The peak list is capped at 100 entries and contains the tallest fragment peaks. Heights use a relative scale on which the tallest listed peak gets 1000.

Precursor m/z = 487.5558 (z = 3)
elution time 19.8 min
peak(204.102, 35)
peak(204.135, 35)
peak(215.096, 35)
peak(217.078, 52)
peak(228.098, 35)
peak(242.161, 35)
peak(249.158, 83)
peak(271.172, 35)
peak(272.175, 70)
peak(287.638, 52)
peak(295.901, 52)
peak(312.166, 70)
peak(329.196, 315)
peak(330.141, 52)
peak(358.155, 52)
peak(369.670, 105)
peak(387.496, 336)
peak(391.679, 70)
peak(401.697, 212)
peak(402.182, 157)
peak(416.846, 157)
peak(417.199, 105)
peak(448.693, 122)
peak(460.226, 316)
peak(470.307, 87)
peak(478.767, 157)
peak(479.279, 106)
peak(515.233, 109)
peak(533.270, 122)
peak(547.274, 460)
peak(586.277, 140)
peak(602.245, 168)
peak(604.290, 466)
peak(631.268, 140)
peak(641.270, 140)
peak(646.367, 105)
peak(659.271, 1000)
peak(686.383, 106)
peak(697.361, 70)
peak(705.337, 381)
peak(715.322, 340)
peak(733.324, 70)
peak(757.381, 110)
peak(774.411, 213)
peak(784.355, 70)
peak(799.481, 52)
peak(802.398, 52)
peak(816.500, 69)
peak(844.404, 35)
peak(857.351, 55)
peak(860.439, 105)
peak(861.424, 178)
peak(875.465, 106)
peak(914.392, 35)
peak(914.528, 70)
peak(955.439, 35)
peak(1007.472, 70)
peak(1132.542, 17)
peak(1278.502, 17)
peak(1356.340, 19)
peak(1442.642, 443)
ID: GERGDSGPTGSMGPR - very strong, 99%
Modified residues: none
Formula: C56H93N21O23S
Theoretical neutral mass: 1459.6474 Da
Matched intensity: 47%
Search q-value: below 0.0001
Marked peaks:
| m/z | ion |
|---|---|
| 272.175 | y2 |
| 329.196 | y3 |
| 460.226 | y4 |
| 547.274 | y5 |
| 604.290 | y6 |
| 705.337 | y7 |
| 802.398 | y8 |
| 401.697 | y8^2 |
| 602.245 | b6 |
| 659.271 | b7 |
| 330.141 | b7^2 |
| 914.392 | b10 |
| 312.166 | y3-NH3 |
| 586.277 | y6-H2O |
| 641.270 | b7-H2O |
| 448.693 | b10-H2O^2 |

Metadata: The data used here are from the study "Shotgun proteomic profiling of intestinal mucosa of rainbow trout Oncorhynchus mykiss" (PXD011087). Organism(s): Oncorhynchus mykiss. Experimental condition: material: posterior intestinal mucosa; treatment: mock exposure (sterile tryptic soya broth); time: 3 days post exposure; extract: FASP tryptic digest. The peptides result from digestion with trypsin. Mass spectrometer: TripleTOF 5600.